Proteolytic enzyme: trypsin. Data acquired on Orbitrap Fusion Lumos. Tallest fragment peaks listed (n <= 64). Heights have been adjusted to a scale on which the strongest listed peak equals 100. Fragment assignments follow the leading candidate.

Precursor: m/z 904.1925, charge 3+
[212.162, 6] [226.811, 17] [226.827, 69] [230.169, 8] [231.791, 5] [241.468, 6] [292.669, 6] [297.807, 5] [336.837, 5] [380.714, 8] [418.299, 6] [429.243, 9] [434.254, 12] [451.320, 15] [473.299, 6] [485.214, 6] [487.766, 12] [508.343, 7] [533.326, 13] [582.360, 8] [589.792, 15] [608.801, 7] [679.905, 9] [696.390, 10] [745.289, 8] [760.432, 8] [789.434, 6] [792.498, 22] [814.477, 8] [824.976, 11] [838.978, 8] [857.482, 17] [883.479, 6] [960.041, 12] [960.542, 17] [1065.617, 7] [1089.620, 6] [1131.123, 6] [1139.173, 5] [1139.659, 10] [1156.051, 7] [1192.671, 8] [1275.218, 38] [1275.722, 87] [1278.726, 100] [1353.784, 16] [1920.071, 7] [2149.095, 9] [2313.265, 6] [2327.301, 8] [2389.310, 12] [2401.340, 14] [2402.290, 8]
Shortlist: no confident match
Measured neutral mass: 2709.556 Da